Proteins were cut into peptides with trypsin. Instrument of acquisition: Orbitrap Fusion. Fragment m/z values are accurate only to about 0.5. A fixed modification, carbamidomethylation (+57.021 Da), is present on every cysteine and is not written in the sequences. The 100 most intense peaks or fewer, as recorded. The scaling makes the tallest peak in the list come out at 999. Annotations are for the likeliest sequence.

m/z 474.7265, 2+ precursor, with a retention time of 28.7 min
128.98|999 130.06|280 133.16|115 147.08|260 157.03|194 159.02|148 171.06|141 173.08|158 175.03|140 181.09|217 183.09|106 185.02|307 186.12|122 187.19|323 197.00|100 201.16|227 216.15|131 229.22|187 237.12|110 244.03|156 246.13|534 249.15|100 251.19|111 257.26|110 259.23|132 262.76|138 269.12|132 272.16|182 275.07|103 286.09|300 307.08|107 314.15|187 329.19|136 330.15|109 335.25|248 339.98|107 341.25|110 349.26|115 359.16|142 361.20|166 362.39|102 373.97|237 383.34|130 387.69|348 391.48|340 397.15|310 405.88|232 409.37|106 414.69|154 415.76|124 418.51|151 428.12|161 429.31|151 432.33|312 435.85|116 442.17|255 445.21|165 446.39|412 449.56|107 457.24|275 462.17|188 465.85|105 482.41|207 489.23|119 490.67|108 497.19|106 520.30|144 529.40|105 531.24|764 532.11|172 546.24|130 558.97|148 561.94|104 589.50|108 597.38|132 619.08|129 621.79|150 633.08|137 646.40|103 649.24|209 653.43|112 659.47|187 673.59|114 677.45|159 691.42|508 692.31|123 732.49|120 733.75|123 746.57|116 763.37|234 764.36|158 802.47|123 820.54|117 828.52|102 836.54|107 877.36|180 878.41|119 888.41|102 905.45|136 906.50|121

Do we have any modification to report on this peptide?
No modifications to list.

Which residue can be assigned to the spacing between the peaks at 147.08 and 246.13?
Observed difference: 99.05. Matching residue: valine (V). Residue mass: 99.07.

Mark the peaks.
y1 at 147.08, y2 at 246.13, y3 at 361.20, y5 at 531.24, y6 at 691.42, y8 at 877.36, b2 at 128.98, prec-H2O++ at 465.85, y5 M+1 at 532.11, y6 M+1 at 692.31, y8 M+1 at 878.41

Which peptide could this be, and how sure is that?
AGECGIDVK
Conf.: 0.99
Competing matches: none in contention

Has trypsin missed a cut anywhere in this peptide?
None.